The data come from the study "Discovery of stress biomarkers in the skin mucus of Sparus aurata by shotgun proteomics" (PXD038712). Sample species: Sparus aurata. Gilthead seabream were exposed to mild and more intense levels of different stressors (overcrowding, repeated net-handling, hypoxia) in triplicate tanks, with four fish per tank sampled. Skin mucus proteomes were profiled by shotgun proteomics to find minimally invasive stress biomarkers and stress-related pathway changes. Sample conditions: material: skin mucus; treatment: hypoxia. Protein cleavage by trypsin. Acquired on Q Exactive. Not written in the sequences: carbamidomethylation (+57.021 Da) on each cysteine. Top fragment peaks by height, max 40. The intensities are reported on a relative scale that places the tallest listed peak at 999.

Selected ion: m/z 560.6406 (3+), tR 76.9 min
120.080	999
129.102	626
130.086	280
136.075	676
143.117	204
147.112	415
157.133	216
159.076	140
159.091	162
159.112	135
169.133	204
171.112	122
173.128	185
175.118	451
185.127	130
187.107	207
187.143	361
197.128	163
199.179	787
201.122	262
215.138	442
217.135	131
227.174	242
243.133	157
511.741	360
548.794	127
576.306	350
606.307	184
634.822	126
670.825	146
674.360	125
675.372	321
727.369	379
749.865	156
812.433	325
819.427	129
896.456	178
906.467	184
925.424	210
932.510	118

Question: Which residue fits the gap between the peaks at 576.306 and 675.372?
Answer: Spacing 99.066 -> valine (V), residue mass 99.068.

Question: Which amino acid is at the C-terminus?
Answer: Arginine, symbol R.

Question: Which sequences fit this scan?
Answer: IILEDGNLHVTSGVGR
Conf.: 99%

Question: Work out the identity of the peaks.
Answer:
y1 175.118
y6 576.306
y7 675.372
y8 812.433
y11²⁺ 548.794
y12²⁺ 606.307
y13²⁺ 670.825
y14²⁺ 727.369
b2 227.174
a2 199.179

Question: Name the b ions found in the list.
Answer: b2.

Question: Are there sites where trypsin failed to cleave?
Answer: No.